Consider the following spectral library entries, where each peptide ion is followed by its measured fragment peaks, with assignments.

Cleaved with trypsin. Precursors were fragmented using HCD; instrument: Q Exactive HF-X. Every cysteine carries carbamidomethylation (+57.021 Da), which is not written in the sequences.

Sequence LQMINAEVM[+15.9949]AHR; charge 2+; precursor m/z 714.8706
[101.073:9] <immonium Q>
[102.057:7] <immonium E>
[120.083:6]
[129.104:14]
[130.088:7]
[131.120:15]
[136.078:8]
[147.115:20]
[158.095:6] <y1-NH3>
[175.122:56] <y1>
[185.095:13]
[185.168:100]
[197.131:7]
[201.126:7]
[213.163:77]
[214.122:5]
[214.164:8]
[215.106:6]
[215.142:28]
[217.011:7]
[217.140:7]
[225.127:18] <b2-NH3>
[229.121:11]
[233.099:25]
[242.154:73] <b2>
[243.083:7]
[243.135:10]
[246.160:22]
[260.200:9]
[261.094:26]
[300.941:12]
[329.160:19]
[342.153:6]
[342.206:44]
[345.229:8]
[373.195:31] <b3>
[374.209:10]
[383.223:6] <y3>
[387.278:8]
[419.532:6]
[461.211:6]
[473.291:44]
[502.268:6]
[503.256:10]
[508.265:8]
[530.258:8] <y4>
[531.221:21]
[593.807:8]
[594.295:11] <y10 2+>
[599.332:7]
[629.331:7] <y5>
[642.267:5]
[649.321:7] <y11-H2O 2+>
[649.819:7] <y11-NH3 2+>
[658.327:7] <y11 2+>
[663.336:16]
[682.871:31] <p-CH4SO 2+>
[697.399:11]
[698.361:7]
[705.845:10]
[706.328:33]
[707.351:6]
[718.379:6]
[758.366:12] <y6>
[759.385:6]
[767.463:17]
[768.464:28]
[829.400:11]
[838.496:6]
[839.498:10]
[855.445:21]
[879.446:17]
[898.460:18]
[899.451:6]
[909.431:29]
[943.453:33] <y8>
[952.536:5]
[953.555:13]
[955.416:9]
[956.393:38]
[968.521:6]
[973.429:41]
[992.538:6] <y9-CH4SO>
[1022.507:10]
[1023.496:8]
[1055.451:6]
[1056.539:14] <y9>
[1067.562:12]
[1068.569:20]
[1086.511:18]
[1087.527:11]
[1100.516:9] <b10-NH3>
[1123.595:13]
[1124.582:6]
[1151.561:13]
[1167.645:11]
[1187.586:24] <y10>
[1197.544:9]
[1215.555:22]
[1254.560:6]
Match confidence: 99%